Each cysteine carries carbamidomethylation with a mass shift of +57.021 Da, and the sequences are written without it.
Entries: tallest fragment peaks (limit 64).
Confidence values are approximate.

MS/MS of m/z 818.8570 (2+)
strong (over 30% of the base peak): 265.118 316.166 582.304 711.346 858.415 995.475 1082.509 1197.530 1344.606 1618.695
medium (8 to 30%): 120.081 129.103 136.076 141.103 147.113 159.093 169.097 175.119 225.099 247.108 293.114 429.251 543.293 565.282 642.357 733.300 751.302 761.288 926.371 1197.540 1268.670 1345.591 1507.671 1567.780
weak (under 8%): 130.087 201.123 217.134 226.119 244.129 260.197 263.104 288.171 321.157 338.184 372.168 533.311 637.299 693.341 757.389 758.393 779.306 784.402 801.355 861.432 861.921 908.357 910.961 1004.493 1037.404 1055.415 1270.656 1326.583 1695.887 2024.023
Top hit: EYFDSHFEPFYR [very high]
Molecular formula: C79H97N17O22 | Monoisotopic mass: 1635.6994 Da | Precursor mass error: +0.0 ppm | Cleavages seen: 10 of 11 | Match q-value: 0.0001 | Precursor neutral mass: 1635.699 Da
Explained peaks:
mz,ion
175.12,y1
338.18,y2
582.30,y4
711.35,y5
858.42,y6
995.48,y7
1082.51,y8
1197.53,y9
1344.61,y10
1507.67,y11
293.11,b2
779.31,b6
926.37,b7
1055.42,b8
321.16,y2-NH3
565.28,y4-NH3
693.34,y5-H2O
1326.58,y10-H2O
761.29,b6-H2O
908.36,b7-H2O
1037.40,b8-H2O
265.12,a2
751.30,a6
225.10,int(SH)
263.10,int(FD)
372.17,int(SHF)
120.08,immonium F
136.08,immonium Y

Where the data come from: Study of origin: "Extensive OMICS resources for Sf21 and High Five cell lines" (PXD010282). The study's record names Spodoptera frugiperda and Trichoplusia ni. Digested with trypsin. Fragments with a clear isotope pattern were recalculated as singly charged ions.